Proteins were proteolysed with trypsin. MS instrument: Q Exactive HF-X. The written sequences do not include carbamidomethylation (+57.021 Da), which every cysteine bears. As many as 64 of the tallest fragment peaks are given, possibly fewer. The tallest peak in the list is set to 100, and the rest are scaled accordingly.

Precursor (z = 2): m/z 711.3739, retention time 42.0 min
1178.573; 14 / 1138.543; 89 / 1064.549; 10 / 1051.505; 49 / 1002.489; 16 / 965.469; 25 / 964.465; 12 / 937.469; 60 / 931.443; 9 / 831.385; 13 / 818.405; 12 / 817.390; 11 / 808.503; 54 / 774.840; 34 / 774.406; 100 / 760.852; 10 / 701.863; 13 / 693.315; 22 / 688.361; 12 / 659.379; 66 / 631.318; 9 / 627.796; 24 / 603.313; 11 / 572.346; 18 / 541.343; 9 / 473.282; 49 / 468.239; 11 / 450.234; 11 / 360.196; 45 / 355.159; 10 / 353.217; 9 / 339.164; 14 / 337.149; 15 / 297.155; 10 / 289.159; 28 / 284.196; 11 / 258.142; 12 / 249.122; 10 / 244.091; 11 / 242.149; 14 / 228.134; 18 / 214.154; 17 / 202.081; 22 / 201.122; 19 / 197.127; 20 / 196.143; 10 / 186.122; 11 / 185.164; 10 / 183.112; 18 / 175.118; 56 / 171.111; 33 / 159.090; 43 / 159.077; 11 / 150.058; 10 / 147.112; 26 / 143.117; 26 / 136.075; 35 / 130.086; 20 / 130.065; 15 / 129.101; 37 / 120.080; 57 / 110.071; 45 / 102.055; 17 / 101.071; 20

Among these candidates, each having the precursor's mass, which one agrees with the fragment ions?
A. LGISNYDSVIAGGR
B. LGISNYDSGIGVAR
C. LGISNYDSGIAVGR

Best fit: A

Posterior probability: 99%
Fragment annotation:
136.075 → imm(Y)
143.117 → a2
171.111 → b2
175.118 → y1
183.112 → int IS-H2O
201.122 → int IS
202.081 → int SN
242.149 → int IAG
258.142 → int GIS
284.196 → b3
289.159 → y3
353.217 → b4-H2O
360.196 → y4
468.239 → b5-NH3
473.282 → y5
572.346 → y6
659.379 → y7
774.406 → y8
931.443 → b9-H2O
937.469 → y9
1051.505 → y10
1138.543 → y11